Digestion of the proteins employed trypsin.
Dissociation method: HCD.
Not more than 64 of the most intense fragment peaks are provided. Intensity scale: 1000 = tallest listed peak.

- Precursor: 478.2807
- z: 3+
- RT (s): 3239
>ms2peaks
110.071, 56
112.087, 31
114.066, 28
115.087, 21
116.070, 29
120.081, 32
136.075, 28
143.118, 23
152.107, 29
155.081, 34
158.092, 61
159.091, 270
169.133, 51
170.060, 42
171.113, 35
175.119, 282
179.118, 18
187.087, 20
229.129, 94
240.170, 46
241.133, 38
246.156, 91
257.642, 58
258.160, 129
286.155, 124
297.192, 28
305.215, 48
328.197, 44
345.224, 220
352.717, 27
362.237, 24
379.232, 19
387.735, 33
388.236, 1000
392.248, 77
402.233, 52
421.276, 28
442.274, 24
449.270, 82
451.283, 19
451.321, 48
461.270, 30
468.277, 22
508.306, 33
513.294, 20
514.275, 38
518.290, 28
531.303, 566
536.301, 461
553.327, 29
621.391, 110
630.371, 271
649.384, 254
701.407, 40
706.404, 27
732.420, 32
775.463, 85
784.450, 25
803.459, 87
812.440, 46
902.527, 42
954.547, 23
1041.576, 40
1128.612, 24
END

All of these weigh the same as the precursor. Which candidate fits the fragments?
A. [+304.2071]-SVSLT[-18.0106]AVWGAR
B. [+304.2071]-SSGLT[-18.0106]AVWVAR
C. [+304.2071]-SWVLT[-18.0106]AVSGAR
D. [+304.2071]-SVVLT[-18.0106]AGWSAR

B, which is [+304.2071]-SSGLT[-18.0106]AVWVAR. Matched fragment ions of the b and y series: 4 for A, 16 for B, 4 for C and 4 for D.

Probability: 0.90
Fragment matches: 531.303 is y4; 536.301 is b3; 175.119 is y1; 630.371 is y5; 159.091 is Imm-W; 649.384 is b4; 345.224 is y3; 258.160 is VW-CO internal; 286.155 is VW internal; 621.391 is a4; 229.129 is y2-NH3; 246.156 is y2; 803.459 is b6; 775.463 is a6; 449.270 is y8++; 392.248 is b1; 158.092 is y1-NH3; 257.642 is y4-NH3++; 305.215 is intact tag; 328.197 is y3-NH3; 902.527 is b7; 1041.576 is y10; 701.407 is y6; 514.275 is y4-NH3; 171.113 is GL internal; 155.081 is T[-18.0106]A internal; 508.306 is a3; 732.420 is b5; 112.087 is Imm-R-NH3; 461.270 is b2-H2O; 518.290 is b3-H2O; 784.450 is y7; 143.118 is GL-CO internal; 954.547 is y9; 513.294 is y4-H2O; 451.283 is a2